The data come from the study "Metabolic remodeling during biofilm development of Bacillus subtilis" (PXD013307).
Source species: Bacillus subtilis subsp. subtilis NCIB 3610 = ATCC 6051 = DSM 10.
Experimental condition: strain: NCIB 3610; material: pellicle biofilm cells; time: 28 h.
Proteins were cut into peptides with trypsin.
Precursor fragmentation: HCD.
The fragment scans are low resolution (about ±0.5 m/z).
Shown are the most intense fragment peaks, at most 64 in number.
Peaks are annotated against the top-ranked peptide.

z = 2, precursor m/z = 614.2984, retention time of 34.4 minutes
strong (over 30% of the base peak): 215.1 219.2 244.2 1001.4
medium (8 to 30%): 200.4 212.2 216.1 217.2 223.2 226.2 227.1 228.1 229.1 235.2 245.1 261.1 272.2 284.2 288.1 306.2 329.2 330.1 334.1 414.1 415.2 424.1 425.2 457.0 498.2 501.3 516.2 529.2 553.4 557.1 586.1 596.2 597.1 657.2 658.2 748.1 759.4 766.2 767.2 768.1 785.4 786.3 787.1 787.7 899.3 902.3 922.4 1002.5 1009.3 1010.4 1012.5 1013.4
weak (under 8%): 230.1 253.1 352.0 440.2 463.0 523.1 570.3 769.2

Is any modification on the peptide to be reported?
None to report.

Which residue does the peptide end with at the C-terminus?
Residue: lysine (K).

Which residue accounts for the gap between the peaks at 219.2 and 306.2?
The gap is 87.0, which matches serine (S), residue mass 87.0.

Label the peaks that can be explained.
244.2  y2
529.2  y5
658.2  y6
759.4  y7
922.4  y8
1009.3  y9
219.2  b2
306.2  b3
570.3  b5
226.2  y2-H2O
227.1  y2-NH3
288.1  b3-H2O
1010.4  y9 M+1

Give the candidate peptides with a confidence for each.
AFSYTEGLDPK
Conf.: 0.99